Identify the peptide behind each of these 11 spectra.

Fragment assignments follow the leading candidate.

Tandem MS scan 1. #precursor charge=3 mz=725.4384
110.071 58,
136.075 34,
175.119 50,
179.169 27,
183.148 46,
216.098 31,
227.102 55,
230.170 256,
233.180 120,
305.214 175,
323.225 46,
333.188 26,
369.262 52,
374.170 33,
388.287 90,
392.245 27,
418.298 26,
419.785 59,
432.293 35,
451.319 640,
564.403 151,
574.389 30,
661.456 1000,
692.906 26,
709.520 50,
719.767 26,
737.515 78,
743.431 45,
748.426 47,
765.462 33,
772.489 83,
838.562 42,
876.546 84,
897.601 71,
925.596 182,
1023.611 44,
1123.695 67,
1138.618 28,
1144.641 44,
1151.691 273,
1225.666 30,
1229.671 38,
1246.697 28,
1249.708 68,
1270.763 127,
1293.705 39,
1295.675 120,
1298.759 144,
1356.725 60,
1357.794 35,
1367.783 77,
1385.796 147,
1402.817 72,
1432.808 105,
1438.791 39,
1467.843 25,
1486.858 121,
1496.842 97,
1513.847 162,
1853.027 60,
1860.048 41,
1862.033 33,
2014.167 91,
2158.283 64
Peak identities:
* 451.319 = y1 +K[TMTpro]
* 564.403 = y2 +L
* 661.456 = y3 +P
* 876.546 = y5 +SQ
* 1023.611 = y6 +F
* 1249.708 = y8 +PE
* 737.515 = b1 +[TMTpro]-K[TMTpro]
* 369.262 = b1²⁺
* 838.562 = b2 +T
* 419.785 = b2²⁺
* 925.596 = b3 +S
* 1151.691 = b5 +PE
* 1298.759 = b6 +F
* 1385.796 = b7 +S
* 1513.847 = b8 +Q
* 772.489 = y4-NH3
* 1367.783 = b7-H2O
* 748.426 = b8-H2O²⁺
* 709.520 = a1
* 897.601 = a3
* 1123.695 = a5
* 1270.763 = a6
* 1357.794 = a7
* 719.767 = precursor-NH3³⁺
* 216.098 = int SQ
* 227.102 = int PE
* 374.170 = int PEF
* 305.214 = intact tag
Interpretation: [TMTpro]-K[TMTpro]TSPEFSQPLK[TMTpro]
Estimated probability: 99%
Runners-up: none close
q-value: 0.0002
Protein match: Thioredoxin-related transmembrane protein 1 (Tmx1, Q8VBT0)
Protein's organism: Mus musculus

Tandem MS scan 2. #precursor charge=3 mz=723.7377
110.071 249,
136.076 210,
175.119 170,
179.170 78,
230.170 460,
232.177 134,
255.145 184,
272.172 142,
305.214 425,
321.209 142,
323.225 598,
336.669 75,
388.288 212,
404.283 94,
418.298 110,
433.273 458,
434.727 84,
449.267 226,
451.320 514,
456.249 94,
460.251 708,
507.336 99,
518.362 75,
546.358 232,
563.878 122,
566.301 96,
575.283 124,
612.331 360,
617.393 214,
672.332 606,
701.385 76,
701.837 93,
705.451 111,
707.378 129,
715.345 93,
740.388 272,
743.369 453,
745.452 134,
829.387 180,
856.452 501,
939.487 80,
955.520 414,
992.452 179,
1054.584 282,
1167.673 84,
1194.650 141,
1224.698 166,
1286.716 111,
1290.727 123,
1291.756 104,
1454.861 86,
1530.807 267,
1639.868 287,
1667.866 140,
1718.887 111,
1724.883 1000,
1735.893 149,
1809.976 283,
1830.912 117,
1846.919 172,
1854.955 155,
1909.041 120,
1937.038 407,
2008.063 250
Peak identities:
* 451.320 = y1 +K[+304.2071]
* 715.345 = y3 +C[+45.9877]D
* 829.387 = y4 +N
* 992.452 = y5 +Y
* 433.273 = b1 +[+304.2071]-Q
* 546.358 = b2 +L
* 617.393 = b3 +A
* 745.452 = b4 +Q
* 1454.861 = b7 +K[+304.2071]YN
* 1718.887 = b9 +C[+45.9877]D
* 518.362 = a2
* 136.076 = imm Y
* 305.214 = intact tag
Interpretation: [+304.2071]-QLAQK[+304.2071]YNC[+45.9877]DK[+304.2071]
Estimated probability: 90%
Runners-up: none close

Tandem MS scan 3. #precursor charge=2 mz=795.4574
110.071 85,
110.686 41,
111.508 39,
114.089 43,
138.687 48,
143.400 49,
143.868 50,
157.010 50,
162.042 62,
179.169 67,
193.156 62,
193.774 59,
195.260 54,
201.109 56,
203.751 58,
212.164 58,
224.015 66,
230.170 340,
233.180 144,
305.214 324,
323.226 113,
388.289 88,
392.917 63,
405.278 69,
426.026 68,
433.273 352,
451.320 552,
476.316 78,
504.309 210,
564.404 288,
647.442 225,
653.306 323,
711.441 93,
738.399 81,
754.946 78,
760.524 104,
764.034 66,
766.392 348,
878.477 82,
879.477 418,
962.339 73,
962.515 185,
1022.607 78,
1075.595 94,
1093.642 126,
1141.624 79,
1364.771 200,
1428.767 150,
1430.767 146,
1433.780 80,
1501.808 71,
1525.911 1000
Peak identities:
* 451.320 = y1 +K[+304.2071]
* 564.404 = y2 +I
* 711.441 = y3 +M[+15.9949]
* 433.273 = b1 +[+304.2071]-Q
* 504.309 = b2 +A
* 653.306 = b3 +C[+45.9877]
* 766.392 = b4 +I
* 879.477 = b5 +L
* 647.442 = y3-CH4SO
* 760.524 = y4-CH4SO
* 1022.607 = y6-CH4SO
* 1093.642 = y7-CH4SO
* 962.515 = b6-CH4SO
* 1075.595 = b7-CH4SO
* 405.278 = a1
* 476.316 = a2
* 738.399 = a4
* 305.214 = intact tag
Interpretation: [+304.2071]-QAC[+45.9877]ILM[+15.9949]IK[+304.2071]
Estimated probability: 90%
Runners-up: none close
Protein match: Myosin-11 (Myh11, O08638)
Protein's organism: Mus musculus

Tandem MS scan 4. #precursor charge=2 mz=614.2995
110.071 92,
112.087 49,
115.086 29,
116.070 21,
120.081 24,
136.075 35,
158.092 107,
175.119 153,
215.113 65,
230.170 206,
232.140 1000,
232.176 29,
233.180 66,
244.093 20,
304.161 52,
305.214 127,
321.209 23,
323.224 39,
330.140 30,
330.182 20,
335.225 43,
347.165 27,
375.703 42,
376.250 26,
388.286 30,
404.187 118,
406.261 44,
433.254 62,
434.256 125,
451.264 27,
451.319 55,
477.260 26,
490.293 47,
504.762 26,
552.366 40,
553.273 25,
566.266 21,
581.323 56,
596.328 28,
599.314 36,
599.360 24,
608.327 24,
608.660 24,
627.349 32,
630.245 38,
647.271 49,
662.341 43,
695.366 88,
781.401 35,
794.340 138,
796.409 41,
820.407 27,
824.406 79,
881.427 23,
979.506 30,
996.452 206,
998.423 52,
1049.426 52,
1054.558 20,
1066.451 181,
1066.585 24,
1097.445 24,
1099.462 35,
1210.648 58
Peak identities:
* 175.119 = y1 +R
* 232.140 = y2 +G
* 347.165 = y3 +D
* 404.187 = y4 +G
* 647.271 = y6 +NE
* 794.340 = y7 +F
* 434.256 = b1 +[TMTpro]-E
* 581.323 = b2 +F
* 695.366 = b3 +N
* 824.406 = b4 +E
* 881.427 = b5 +G
* 996.452 = b6 +D
* 158.092 = y1-NH3
* 215.113 = y2-NH3
* 330.140 = y3-NH3
* 630.245 = y6-NH3
* 406.261 = a1
* 796.409 = a4
* 244.093 = int NE
* 112.087 = imm R-NH3
* 120.081 = imm F
* 305.214 = intact tag
Interpretation: [TMTpro]-EFNEGDGR
Estimated probability: 99%
Runners-up: none close
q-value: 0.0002
Protein match: pre-mRNA 3' end processing protein WDR33 (Wdr33, Q8K4P0)
Protein's organism: Mus musculus

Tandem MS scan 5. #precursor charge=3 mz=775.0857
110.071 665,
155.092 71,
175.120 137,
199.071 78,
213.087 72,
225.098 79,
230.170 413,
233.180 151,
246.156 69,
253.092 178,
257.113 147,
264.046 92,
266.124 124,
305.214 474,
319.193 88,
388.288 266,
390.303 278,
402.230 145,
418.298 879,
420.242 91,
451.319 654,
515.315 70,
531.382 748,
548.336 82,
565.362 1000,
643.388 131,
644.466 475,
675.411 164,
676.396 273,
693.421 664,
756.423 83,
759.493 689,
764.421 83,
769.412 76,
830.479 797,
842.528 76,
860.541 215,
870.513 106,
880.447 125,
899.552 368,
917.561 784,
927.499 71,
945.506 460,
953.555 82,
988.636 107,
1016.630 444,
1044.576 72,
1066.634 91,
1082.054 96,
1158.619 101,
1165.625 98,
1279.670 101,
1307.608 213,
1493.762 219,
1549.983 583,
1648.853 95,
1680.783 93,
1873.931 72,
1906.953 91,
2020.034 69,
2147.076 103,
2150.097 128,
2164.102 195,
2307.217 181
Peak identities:
* 451.319 = y1 +K[+304.2071]
* 565.362 = y2 +N
* 693.421 = y3 +Q
* 830.479 = y4 +H
* 945.506 = y5 +D
* 1044.576 = y6 +V
* 1158.619 = y7 +N
* 1307.608 = y8 +C[+45.9877]
* 418.298 = b1 +[+304.2071]-L
* 531.382 = b2 +L
* 644.466 = b3 +L
* 759.493 = b4 +D
* 860.541 = b5 +T
* 917.561 = b6 +G
* 1016.630 = b7 +V
* 1165.625 = b8 +C[+45.9877]
* 1279.670 = b9 +N
* 1493.762 = b11 +VD
* 548.336 = y2-NH3
* 675.411 = y3-H2O
* 676.396 = y3-NH3
* 927.499 = y5-H2O
* 842.528 = b5-H2O
* 899.552 = b6-H2O
* 390.303 = a1
* 988.636 = a7
* 769.412 = precursor-NH3³⁺
* 225.098 = int DH-CO
* 253.092 = int DH
* 264.046 = int C[+45.9877]N
* 266.124 = int HQ
* 110.071 = imm H
* 305.214 = intact tag
Interpretation: [+304.2071]-LLLDTGVC[+45.9877]NVDHQNK[+304.2071]
Estimated probability: 90%
Runners-up: none close
Protein match: KN motif and ankyrin repeat domain-containing protein 4 (Kank4, Q6P9J5)
Protein's organism: Mus musculus

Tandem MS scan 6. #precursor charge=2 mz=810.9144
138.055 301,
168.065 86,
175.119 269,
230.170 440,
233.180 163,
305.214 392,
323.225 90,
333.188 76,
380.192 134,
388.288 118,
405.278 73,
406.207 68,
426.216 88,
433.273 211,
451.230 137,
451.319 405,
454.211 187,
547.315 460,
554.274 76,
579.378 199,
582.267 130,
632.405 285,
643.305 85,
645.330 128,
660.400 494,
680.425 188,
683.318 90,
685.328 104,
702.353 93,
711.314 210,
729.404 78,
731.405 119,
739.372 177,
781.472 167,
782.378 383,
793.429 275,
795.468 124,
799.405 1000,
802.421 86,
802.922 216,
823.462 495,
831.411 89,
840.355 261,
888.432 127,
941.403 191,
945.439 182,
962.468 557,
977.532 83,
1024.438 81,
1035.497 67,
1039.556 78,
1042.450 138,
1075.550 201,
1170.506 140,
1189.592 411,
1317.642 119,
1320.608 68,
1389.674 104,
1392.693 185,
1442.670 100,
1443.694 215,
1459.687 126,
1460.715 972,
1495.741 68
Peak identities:
* 451.319 = y1 +K[+304.2071]
* 579.378 = y2 +Q
* 680.425 = y3 +T
* 781.472 = y4 +T
* 1039.556 = y6 +EE
* 454.211 = b1 +[+304.2071]-C[+45.9877]
* 582.267 = b2 +Q
* 711.314 = b3 +E
* 840.355 = b4 +E
* 941.403 = b5 +T
* 1042.450 = b6 +T
* 1170.506 = b7 +Q
* 1024.438 = b6-H2O
* 426.216 = a1
* 554.274 = a2
* 683.318 = a3
* 305.214 = intact tag
Interpretation: [+304.2071]-C[+45.9877]QEETTQK[+304.2071]
Estimated probability: 90%
Runners-up: none close
Protein match: Disabled homolog 2-interacting protein (Dab2ip, Q3UHC7)
Protein's organism: Mus musculus

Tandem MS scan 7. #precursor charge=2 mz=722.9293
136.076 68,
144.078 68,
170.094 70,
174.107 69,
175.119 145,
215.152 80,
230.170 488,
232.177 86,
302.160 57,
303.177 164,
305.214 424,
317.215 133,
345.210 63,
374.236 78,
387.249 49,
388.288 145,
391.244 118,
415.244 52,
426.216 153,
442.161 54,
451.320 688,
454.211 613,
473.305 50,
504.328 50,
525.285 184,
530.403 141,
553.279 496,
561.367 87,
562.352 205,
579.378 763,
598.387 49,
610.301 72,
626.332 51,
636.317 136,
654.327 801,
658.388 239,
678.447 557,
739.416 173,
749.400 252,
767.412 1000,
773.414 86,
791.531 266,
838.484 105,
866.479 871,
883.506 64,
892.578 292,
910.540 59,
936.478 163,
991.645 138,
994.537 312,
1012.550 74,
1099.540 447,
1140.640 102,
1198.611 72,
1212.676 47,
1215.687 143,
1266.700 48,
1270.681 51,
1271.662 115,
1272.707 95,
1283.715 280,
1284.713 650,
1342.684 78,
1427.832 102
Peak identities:
* 451.320 = y1 +K[+304.2071]
* 579.378 = y2 +Q
* 678.447 = y3 +V
* 791.531 = y4 +L
* 892.578 = y5 +T
* 991.645 = y6 +V
* 454.211 = b1 +[+304.2071]-C[+45.9877]
* 553.279 = b2 +V
* 654.327 = b3 +T
* 767.412 = b4 +L
* 866.479 = b5 +V
* 994.537 = b6 +Q
* 561.367 = y2-H2O
* 562.352 = y2-NH3
* 636.317 = b3-H2O
* 749.400 = b4-H2O
* 426.216 = a1
* 525.285 = a2
* 626.332 = a3
* 739.416 = a4
* 838.484 = a5
* 305.214 = intact tag
Interpretation: [+304.2071]-C[+45.9877]VTLVQK[+304.2071]
Estimated probability: 90%
Runners-up: none close
Protein match: Transportin-2 (Tnpo2, Q99LG2)
Protein's organism: Mus musculus

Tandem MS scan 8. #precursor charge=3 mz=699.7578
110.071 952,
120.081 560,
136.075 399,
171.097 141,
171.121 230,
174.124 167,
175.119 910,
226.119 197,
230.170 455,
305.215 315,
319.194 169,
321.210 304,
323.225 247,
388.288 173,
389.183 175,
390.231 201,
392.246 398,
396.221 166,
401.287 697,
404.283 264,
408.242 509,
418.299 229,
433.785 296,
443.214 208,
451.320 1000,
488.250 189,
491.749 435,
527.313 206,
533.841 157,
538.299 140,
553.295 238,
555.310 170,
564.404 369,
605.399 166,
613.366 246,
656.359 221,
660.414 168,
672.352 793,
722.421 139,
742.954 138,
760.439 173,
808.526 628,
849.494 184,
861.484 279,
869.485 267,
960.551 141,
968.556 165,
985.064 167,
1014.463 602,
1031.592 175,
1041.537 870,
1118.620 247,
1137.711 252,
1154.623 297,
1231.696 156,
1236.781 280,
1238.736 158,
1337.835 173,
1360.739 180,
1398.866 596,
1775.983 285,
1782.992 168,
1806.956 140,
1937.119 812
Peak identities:
* 175.119 = y1 +R
* 401.287 = y3 +II
* 613.366 = y5 +PD
* 760.439 = y6 +F
* 861.484 = y7 +T
* 960.551 = y8 +V
* 1031.592 = y9 +A
* 1118.620 = y10 +S
* 1231.696 = y11 +L
* 1360.739 = y12 +E
* 433.785 = b2²⁺ +[TMTpro]-K[TMTpro]E
* 533.841 = b4²⁺ +LS
* 1137.711 = b5 +A
* 1236.781 = b6 +V
* 1337.835 = b7 +T
* 742.954 = b8²⁺ +F
* 660.414 = b7-H2O²⁺
* 120.081 = imm F
* 305.215 = intact tag
Interpretation: [TMTpro]-K[TMTpro]ELSAVTFPDIIR
Estimated probability: 99%
Runners-up: none close
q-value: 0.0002
Protein match: Signal transducer and activator of transcription 1 (Stat1, P42225)
Protein's organism: Mus musculus

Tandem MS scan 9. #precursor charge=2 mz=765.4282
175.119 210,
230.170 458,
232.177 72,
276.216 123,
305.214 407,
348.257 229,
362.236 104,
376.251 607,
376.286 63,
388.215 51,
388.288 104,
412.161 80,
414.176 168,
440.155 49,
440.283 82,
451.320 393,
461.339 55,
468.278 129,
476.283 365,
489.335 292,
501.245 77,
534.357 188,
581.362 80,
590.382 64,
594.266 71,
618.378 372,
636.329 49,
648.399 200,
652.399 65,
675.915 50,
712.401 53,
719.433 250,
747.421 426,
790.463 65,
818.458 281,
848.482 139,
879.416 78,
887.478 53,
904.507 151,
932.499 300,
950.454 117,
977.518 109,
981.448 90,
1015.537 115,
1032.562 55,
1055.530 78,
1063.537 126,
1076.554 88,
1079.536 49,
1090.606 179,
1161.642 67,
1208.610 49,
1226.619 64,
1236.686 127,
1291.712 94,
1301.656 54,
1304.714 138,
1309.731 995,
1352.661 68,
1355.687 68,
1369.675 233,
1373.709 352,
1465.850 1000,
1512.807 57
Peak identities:
* 451.320 = y1 +K[TMTpro]
* 712.401 = y3 +NM[Oxidation]
* 376.251 = b1 +[TMTpro]-A
* 489.335 = b2 +L
* 618.378 = b3 +E
* 747.421 = b4 +E
* 818.458 = b5 +A
* 932.499 = b6 +N
* 1079.536 = b7 +M[Oxidation]
* 534.357 = y2-CH4SO
* 648.399 = y3-CH4SO
* 719.433 = y4-CH4SO
* 848.482 = y5-CH4SO
* 977.518 = y6-CH4SO
* 1090.606 = y7-CH4SO
* 1015.537 = b7-CH4SO
* 348.257 = a1
* 461.339 = a2
* 590.382 = a3
* 790.463 = a5
* 904.507 = a6
* 305.214 = intact tag
Interpretation: [TMTpro]-ALEEANM[Oxidation]K[TMTpro]
Estimated probability: 99%
Runners-up: none close
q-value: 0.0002

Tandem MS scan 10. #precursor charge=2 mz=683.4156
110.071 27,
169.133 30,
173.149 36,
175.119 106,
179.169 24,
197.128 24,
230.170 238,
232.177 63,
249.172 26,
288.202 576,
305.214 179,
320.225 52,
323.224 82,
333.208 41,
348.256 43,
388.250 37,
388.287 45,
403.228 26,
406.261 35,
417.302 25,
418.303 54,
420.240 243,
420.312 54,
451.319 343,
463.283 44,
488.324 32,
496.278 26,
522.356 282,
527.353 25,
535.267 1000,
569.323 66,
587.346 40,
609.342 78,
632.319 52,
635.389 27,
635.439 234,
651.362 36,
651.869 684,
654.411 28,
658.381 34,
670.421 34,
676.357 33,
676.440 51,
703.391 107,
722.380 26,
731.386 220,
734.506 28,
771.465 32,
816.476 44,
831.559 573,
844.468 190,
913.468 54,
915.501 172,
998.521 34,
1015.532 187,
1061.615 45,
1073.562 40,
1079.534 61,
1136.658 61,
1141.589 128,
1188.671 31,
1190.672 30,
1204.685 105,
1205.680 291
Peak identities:
* 451.319 = y1 +K[TMTpro]
* 522.356 = y2 +A
* 635.439 = y3 +L
* 734.506 = y4 +V
* 831.559 = y5 +P
* 420.240 = b1 +[TMTpro]-D
* 535.267 = b2 +D
* 632.319 = b3 +P
* 731.386 = b4 +V
* 844.468 = b5 +L
* 915.501 = b6 +A
* 703.391 = a4
* 816.476 = a5
* 169.133 = int PV-CO
* 197.128 = int PV
* 305.214 = intact tag
Interpretation: [TMTpro]-DDPVLAK[TMTpro]
Estimated probability: 99%
Runners-up: none close
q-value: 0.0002
Protein match: Ribosomal oxygenase 2 (Riox2, Q8CD15)
Protein's organism: Mus musculus

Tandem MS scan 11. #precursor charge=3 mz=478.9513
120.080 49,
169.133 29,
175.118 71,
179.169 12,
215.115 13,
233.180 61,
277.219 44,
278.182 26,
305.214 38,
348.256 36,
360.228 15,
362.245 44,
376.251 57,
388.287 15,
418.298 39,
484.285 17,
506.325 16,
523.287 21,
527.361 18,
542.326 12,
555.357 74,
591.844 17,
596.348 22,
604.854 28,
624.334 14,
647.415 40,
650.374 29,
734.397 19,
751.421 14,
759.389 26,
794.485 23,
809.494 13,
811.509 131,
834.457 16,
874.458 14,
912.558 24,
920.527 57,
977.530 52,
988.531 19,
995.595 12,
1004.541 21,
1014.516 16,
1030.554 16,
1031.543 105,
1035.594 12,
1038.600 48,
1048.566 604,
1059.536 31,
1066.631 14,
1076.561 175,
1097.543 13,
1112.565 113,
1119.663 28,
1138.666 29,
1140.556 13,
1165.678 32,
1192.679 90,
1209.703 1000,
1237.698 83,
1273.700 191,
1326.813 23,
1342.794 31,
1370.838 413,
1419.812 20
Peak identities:
* 175.118 = y1 +R
* 811.509 = y4 +FGK[TMTpro]
* 912.558 = y5 +T
* 376.251 = b1 +[TMTpro]-A
* 523.287 = b2 +M[Oxidation]
* 624.334 = b3 +T
* 647.415 = y3-NH3
* 794.485 = y4-NH3
* 995.595 = y6-CH4SO
* 348.256 = a1
* 120.080 = imm F
* 305.214 = intact tag
Interpretation: [TMTpro]-AM[Oxidation]TFGK[TMTpro]R
Estimated probability: 90%
Runners-up: none close
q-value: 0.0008
Protein match: Amine oxidase (Aoc1l3, Q6WIZ7)
Protein's organism: Mus musculus

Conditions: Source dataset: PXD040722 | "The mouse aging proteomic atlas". This one is from Mus musculus. The digesting enzyme was trypsin. Spectra were acquired on Orbitrap Fusion Lumos.